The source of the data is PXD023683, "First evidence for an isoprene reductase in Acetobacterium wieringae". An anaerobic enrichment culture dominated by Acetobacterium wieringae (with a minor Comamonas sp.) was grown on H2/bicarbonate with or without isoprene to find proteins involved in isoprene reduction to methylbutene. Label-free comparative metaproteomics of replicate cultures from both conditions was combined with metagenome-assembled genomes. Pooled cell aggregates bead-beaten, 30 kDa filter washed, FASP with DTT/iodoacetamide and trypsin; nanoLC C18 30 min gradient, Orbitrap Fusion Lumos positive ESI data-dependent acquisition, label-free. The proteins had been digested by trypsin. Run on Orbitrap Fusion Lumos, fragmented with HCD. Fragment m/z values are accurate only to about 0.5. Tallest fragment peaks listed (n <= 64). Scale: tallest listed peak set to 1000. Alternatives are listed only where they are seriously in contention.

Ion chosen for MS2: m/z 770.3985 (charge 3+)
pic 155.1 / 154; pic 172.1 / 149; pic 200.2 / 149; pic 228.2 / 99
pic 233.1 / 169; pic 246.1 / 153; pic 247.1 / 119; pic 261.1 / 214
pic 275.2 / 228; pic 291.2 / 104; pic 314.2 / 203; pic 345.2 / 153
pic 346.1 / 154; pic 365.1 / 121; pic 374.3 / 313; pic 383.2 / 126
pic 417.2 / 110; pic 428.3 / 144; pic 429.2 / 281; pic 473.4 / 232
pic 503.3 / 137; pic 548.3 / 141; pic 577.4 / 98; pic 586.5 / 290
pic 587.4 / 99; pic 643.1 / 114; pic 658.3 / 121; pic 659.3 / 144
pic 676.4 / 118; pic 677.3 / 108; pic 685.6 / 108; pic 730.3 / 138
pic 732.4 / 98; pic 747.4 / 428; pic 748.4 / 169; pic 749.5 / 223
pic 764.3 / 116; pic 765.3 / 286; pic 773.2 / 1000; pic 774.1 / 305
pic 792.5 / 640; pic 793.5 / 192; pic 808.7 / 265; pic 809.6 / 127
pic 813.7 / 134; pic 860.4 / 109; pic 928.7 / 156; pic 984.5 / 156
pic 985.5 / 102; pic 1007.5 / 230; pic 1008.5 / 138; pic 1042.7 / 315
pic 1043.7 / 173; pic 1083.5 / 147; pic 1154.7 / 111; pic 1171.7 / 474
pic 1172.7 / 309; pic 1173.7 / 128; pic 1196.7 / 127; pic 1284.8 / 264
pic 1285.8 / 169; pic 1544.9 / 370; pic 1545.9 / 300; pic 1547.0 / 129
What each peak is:
ion	m/z
a2	172.1
b2	200.2
y2	275.2
b3-NH3	314.2
y3	374.3
b4-NH3 or y11+++	429.2
y4	473.4
y10-H2O++	577.4
y5	586.5
y5 iso1	587.4
y11++	643.1
b6-H2O	676.4
y6	685.6
b7-H2O	747.4
b7	765.3
y13++	773.2
y14++	808.7
y7	813.7
y8	928.7
b9-H2O	1007.5
y9	1042.7
y9 iso1	1043.7
y10-NH3	1154.7
y10	1171.7
y10 iso1	1172.7
y11	1284.8
y11 iso1	1285.8
y13	1544.9
y13 iso1	1545.9
Peptide matches: {"QAMDFTAPYLENDQVIVVKK": 0.99}
Modified residues: none; Precursor error: -1.6 ppm; Share of listed intensity explained: 57%; Cleavages seen: 13 of 19; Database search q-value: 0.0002; Measured neutral mass: 2308.174 Da; Residues whose order the peaks leave open: Q1-A2, M3-T6, P8-Y9